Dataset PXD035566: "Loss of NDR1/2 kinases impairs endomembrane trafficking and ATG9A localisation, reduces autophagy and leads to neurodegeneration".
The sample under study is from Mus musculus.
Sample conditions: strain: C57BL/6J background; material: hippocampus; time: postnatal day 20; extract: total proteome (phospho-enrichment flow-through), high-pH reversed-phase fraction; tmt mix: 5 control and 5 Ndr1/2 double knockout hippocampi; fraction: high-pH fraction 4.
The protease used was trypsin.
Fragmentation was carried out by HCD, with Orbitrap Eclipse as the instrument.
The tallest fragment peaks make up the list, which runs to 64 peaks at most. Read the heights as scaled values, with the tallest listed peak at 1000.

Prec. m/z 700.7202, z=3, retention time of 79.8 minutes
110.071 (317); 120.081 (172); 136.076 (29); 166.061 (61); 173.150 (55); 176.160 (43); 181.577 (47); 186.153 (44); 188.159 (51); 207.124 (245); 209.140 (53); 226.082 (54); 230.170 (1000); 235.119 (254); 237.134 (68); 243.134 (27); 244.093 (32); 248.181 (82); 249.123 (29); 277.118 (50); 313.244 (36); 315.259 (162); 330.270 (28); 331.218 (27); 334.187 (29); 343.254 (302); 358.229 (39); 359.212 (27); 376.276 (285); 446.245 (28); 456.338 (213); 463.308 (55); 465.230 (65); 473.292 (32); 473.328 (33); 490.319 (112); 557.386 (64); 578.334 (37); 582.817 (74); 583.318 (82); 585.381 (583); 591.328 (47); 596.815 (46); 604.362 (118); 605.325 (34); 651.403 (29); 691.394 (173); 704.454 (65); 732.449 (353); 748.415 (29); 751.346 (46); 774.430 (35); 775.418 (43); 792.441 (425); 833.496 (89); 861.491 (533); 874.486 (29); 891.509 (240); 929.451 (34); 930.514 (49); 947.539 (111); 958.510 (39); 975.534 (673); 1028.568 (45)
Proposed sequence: (+229.16)-ILEFENPHVTSNNK(+229.16) (secure)
Elemental formula: C88[13C]8H152N22[15N]2O28
Calculated mass: 2099.1417 Da
Explained intensity: 86%
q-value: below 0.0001
From protein: Intraflagellar transport protein 22 homolog (Ift22, Q9DAI2)
Protein positions: 40-53
Residues the ladder does not order: none
Peak labels: 110.071 [imm. H], 120.081 [imm. F], 207.124 [int. PH-CO], 209.140 [int. HV-CO], 226.082 [int. EN-H2O], 230.170 [cleaved tag], 235.119 [int. PH], 237.134 [int. HV], 243.134 [int. LE], 244.093 [int. EN], 249.123 [int. EF-CO], 277.118 [int. EF], 315.259 [a1], 334.187 [int. PHV], 343.254 [b1], 376.276 [y1], 456.338 [b2], 473.292 [y2-NH3], 490.319 [y2], 557.386 [a3], 585.381 [b3], 596.815 [b8-NH3++], 604.362 [y3], 605.325 [b8++], 691.394 [y4], 704.454 [a4], 732.449 [b4], 774.430 [y5-H2O], 775.418 [y5-NH3], 792.441 [y5], 833.496 [a5], 861.491 [b5], 874.486 [y6-NH3], 891.509 [y6], 947.539 [a6], 958.510 [b6-NH3], 975.534 [b6], 1028.568 [y7]